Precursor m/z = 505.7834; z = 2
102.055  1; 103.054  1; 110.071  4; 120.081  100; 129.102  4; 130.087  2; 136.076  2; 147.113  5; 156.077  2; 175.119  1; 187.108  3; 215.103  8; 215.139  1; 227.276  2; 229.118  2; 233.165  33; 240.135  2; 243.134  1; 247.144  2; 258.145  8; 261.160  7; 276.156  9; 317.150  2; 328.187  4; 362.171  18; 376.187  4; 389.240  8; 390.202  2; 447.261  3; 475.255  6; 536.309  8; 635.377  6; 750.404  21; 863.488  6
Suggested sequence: FLDVFIEK
Reliability: 99%
PTMs: none
Chemical formula: C50H75N9O13
Calculated mass: 1009.5484 Da
Cleavages seen: 7 of 7
Peak assignments:
102.055	imm E
120.081	imm F
129.102	y1-18
130.087	y1-17
147.113	y1
187.108	DV-28 internal
215.103	DV internal
215.139	IE-28 internal
229.118	LD internal
233.165	a2
243.134	IE internal
247.144	VF internal
258.145	y2-18
261.160	b2
276.156	y2
328.187	LDV internal
362.171	DVF internal
376.187	b3
389.240	y3
390.202	FIE internal
447.261	a4
475.255	b4
536.309	y4
635.377	y5
750.404	y6
863.488	y7

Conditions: The digest was prepared with trypsin. Acquired with HCD fragmentation.